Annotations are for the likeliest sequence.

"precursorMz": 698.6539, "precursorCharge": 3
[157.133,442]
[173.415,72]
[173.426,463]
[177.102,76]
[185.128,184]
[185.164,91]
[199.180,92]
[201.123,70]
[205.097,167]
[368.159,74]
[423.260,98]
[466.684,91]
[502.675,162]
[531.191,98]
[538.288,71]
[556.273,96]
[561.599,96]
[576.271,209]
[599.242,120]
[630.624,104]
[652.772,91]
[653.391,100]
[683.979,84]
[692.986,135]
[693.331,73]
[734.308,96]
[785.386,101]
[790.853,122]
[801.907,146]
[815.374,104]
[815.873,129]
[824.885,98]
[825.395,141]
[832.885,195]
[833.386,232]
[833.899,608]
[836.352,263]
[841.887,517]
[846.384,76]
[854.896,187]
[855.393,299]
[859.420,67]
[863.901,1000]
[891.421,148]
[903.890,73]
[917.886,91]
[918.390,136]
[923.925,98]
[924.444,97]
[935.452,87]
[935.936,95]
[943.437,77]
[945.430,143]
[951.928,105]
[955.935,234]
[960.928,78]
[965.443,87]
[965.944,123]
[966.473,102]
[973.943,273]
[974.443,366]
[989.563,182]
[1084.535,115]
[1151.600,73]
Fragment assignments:
m/z 423.260: y3
m/z 538.288: y4
m/z 989.563: y8
m/z 815.374: y14(2+)
m/z 863.901: y15(2+)
m/z 576.271: y15(3+)
m/z 945.430: y16(2+)
m/z 630.624: y16(3+)
m/z 973.943: y17(2+)
m/z 205.097: b2
m/z 368.159: b3
m/z 854.896: y15-H2O(2+)
m/z 855.393: y15-NH3(2+)
m/z 177.102: a2
m/z 815.873: y14(2+) M+1
m/z 974.443: y17(2+) M+1
Peptide call: FGYPNSANDTPQLLDYLK, carrying a calcium ion in place of two protons (+37.947 Da) at an undetermined site - tentative, 40%
Precursor neutral mass: 2092.940 Da

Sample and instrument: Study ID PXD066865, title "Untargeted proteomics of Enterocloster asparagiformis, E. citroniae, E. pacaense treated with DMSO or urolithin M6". Proteolysis: trypsin. For these measurements the instrument was Orbitrap Fusion.